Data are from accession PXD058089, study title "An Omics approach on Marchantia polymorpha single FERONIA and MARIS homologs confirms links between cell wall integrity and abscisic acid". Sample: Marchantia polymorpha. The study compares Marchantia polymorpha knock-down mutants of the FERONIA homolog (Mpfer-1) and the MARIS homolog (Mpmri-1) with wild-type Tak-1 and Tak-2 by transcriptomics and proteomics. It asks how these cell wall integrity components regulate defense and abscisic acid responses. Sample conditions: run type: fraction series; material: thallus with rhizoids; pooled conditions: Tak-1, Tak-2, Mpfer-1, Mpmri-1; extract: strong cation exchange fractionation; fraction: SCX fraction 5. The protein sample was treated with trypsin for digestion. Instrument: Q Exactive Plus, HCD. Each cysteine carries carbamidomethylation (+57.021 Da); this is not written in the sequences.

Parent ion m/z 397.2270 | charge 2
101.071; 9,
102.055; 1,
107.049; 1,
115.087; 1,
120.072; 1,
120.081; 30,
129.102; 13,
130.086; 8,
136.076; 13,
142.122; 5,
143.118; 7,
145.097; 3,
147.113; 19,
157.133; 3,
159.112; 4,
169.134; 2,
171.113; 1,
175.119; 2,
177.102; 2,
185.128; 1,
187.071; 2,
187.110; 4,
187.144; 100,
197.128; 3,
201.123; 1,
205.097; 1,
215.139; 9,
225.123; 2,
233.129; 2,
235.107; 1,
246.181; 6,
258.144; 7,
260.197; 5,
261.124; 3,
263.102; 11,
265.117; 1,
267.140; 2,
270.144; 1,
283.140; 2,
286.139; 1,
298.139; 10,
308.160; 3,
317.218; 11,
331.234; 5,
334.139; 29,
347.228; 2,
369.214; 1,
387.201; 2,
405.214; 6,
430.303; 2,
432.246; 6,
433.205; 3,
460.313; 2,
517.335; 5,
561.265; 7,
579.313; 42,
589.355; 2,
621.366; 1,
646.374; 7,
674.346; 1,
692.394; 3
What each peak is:
102.055: imm E
120.081: imm F
129.102: y1-18
130.086: y1-17
147.113: y1
177.102: a2
205.097: b2
260.197: y2
334.139: b3
347.228: y3
460.313: y4
589.355: y5
646.374: y6
Best match: FGEISLK (very likely, 95%)
Calculated mass: 792.4382 Da | Error: +1.6 ppm | Precursor neutral mass: 792.439 Da | Stretches of unproven order: none
Another precursor seems to contribute: TIFDAVK (2+, m/z 397.23): b2 215.139, y2 246.181, y3 317.218, y4 432.246, y5 579.313, y6 692.394